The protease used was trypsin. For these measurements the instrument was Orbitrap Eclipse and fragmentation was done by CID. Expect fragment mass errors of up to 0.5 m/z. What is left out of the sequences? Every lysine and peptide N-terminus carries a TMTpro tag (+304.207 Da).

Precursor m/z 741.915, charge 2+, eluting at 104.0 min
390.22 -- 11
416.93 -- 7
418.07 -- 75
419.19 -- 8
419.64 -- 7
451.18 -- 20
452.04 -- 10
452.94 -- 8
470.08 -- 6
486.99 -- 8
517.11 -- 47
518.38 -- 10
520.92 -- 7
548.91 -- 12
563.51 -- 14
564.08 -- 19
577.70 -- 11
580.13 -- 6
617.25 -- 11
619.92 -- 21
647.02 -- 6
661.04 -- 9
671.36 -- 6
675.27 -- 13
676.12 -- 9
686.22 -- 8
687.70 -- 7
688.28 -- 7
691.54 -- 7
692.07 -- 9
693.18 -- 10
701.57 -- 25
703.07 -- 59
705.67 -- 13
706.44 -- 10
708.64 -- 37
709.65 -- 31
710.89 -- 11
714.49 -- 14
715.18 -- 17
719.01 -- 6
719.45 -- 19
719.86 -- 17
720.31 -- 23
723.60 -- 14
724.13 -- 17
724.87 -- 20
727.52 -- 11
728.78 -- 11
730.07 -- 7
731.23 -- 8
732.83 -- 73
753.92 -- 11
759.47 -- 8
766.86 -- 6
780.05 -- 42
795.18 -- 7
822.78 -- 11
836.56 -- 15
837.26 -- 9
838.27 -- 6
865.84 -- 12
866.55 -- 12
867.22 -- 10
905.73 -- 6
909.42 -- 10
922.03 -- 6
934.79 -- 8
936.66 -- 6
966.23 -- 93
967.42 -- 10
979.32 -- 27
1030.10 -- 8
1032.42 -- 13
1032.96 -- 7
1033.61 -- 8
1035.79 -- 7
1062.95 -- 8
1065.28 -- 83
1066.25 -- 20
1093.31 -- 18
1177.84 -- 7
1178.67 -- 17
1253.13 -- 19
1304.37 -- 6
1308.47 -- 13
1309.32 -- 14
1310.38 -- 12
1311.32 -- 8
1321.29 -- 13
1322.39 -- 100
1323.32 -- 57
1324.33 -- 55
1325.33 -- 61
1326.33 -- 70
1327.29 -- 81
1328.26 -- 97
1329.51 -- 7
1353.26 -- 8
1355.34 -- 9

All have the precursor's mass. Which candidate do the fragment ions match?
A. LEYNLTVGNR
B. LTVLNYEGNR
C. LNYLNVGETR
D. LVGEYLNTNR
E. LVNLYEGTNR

Option D: LVGEYLNTNR.

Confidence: very strong
Fragment assignments: 418.07: b1, 419.19: b1 isotope, 486.99: y4-NH3, 517.11: b2, 617.25: y5, 675.27: a4, 703.07: b4, 732.83: p-H2O^2+, 780.05: y6, 966.23: y8, 967.42: y8 isotope, 979.32: b6, 1065.28: y9, 1066.25: y9 isotope, 1093.31: b7, 1308.47: b9